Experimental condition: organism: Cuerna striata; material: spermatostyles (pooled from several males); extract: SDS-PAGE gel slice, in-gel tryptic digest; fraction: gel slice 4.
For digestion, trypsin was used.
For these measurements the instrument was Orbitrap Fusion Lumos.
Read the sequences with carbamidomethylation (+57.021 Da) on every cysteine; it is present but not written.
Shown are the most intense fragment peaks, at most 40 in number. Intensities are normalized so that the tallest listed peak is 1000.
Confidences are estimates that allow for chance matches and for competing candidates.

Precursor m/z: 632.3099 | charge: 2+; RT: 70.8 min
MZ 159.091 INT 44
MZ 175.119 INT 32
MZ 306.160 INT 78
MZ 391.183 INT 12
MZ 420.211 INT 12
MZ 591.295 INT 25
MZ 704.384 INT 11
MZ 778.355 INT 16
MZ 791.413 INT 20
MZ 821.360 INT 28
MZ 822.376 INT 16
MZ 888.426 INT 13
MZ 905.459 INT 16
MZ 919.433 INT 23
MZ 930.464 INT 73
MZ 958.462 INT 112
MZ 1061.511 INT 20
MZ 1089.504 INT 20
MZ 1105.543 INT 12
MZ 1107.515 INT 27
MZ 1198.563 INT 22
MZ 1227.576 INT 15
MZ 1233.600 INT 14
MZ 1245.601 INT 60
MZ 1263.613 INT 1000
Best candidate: ASGPLPNLGEMR + a sodium ion in place of a proton (+21.982 Da) (site open)
Conf.: tentative, 40%
Measured neutral mass: 1262.605 Da
Peak identities:
- y1, 175.12
- y2, 306.16
- y7-NH3, 821.36
- a10, 930.46
- b10, 958.46
- a11, 1061.51
- b11, 1089.50
- y10, 1105.54
- p, 1263.61